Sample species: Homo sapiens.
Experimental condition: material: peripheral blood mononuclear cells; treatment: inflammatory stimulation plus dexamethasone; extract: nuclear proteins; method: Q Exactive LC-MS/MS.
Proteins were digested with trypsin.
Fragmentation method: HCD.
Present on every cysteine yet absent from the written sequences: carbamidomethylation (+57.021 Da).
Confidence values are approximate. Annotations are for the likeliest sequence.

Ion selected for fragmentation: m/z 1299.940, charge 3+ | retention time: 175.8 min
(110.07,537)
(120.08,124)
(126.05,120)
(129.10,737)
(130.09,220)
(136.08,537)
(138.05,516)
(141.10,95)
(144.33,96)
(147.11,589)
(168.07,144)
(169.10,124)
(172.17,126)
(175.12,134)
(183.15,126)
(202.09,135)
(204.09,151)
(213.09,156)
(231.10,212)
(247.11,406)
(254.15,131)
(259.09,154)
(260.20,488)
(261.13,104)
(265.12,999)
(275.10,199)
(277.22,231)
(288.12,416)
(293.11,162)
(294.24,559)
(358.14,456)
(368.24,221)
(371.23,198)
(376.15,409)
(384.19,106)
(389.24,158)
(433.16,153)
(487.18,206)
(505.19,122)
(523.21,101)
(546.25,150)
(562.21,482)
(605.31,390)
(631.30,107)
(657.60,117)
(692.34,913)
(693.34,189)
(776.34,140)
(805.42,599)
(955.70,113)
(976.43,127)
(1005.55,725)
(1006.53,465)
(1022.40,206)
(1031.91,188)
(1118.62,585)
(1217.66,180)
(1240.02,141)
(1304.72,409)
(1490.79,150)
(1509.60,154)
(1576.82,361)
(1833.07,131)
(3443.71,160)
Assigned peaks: a2 = 265.12, y6 = 692.34, y1-18 = 129.10, y9 = 1005.55, y7 = 805.42, y1 = 147.11, y10 = 1118.62, imm H = 110.07, imm Y = 136.08, y2 = 260.20, b5-18 = 562.21, int TEG = 288.12, b3-18 = 376.15, y12 = 1304.72, y5 = 605.31, y15 = 1576.82, y1-17 = 130.09, int TE = 231.10, b2-18 = 275.10, y3-18 = 371.23, b19-17^2 = 1031.91, b2 = 293.11, y3 = 389.24, int TE-18 = 213.09, int EE = 259.09, int SSEE = 433.16, b7-18 = 776.34, b9-18 = 976.43, b4-18 = 505.19, b4 = 523.21
Ranked matches: {"EYTEGLTEAKEDDDGDHSSLQSGQSVISLLSSEELK with an M+1 precursor": "85%"}
Molecular formula: C162H258N42O69 | Intensity explained: 64% | Backbone bonds with an ion: 12 of 35 | Source protein: Pro-interleukin-16 (IL16, Q14005) | Protein positions: 1056-1091 | Protein's organism: Homo sapiens